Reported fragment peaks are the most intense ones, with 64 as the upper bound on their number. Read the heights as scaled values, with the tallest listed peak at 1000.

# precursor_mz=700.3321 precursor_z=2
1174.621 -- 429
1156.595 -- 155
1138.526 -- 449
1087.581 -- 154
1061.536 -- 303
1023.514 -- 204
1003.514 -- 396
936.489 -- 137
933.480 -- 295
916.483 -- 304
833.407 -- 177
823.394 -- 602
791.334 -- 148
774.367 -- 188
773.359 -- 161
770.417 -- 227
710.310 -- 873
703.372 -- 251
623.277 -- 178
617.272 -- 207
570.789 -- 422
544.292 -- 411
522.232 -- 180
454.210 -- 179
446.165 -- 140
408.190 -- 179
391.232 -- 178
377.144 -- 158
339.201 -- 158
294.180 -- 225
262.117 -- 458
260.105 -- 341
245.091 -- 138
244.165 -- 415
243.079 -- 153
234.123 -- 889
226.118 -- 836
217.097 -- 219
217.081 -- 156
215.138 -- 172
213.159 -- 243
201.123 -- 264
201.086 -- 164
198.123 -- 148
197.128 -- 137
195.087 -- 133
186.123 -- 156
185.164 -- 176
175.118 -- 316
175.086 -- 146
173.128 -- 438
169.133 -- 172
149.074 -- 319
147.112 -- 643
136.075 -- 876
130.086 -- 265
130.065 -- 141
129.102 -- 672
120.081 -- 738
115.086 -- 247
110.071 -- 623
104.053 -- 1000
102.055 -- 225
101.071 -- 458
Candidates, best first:
- NFDSLISTNC(+57.02)TK: 0.99
Mods: carbamidomethylation on C10; Chemical formula: C58H94N16O22S; Monoisotopic mass: 1398.6449 Da; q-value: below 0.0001
Identified fragments: imm(F) = 120.081 | y1-H2O = 129.102 | y1-NH3 = 130.086 | y1 = 147.112 | a2 = 234.123 | b2-NH3 = 245.091 | b2 = 262.117 | b3 = 377.144 | y3 = 408.190 | b4-H2O = 446.165 | y4 = 522.232 | y5 = 623.277 | y6 = 710.310 | y7 = 823.394 | y9 = 1023.514 | y10 = 1138.526

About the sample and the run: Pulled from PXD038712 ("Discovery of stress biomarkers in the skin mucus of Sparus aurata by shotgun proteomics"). The sample analysed here came from Sparus aurata. Sample conditions: material: skin mucus; treatment: hypoxia. Proteins were cut into peptides with trypsin. Tandem mass spectra were obtained on Q Exactive.